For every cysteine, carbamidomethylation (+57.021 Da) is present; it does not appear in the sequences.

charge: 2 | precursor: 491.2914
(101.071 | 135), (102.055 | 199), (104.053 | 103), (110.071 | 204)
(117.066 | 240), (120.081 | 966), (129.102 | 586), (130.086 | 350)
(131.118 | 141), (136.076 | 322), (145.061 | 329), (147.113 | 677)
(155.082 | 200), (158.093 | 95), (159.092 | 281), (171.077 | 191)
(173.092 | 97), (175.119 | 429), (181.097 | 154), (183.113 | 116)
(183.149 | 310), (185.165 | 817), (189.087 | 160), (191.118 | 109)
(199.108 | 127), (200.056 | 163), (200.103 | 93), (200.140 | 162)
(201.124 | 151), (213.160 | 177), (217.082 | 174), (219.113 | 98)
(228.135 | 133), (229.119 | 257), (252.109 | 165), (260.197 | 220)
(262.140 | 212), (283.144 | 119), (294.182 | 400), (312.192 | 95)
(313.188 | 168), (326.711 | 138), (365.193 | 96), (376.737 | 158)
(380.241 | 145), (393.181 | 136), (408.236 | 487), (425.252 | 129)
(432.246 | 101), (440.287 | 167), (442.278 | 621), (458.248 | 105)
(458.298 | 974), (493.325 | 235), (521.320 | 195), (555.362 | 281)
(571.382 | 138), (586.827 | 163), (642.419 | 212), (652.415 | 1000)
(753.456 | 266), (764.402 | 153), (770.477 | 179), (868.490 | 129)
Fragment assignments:
175.119: y(1) +R
442.278: y(4) +GPL
555.362: y(5) +I
652.415: y(6) +P
326.711: y(6)++
753.456: y(7) +T
868.490: y(8) +N(deam)
229.119: b(2) +LN(deam)
158.093: y(1)-NH3
425.252: y(4)-NH3
201.124: a(2)
294.182: int(TPI-H2O)
312.192: int(TPI)
Proposed peptides:
- LN(deam)TPIGPLR (almost certain, 99%)
PTMs: deamidation on N2 | Elemental formula: C44H76N12O13 | Monoisotopic mass: 980.5655 Da | Backbone bonds with an ion: 6 of 8 | Protein's organism: Fusobacterium nucleatum | Precursor neutral mass: 980.568 Da

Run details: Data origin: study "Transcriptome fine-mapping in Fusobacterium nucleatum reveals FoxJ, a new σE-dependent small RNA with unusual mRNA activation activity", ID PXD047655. Sample species: Fusobacterium nucleatum subsp. nucleatum ATCC 23726. Sample conditions: strain: ATCC 23726; material: cells; genome: NZ_CP028109.1. Protease: trypsin. The mass spectrometer used was Orbitrap Fusion, with HCD as the fragmentation method.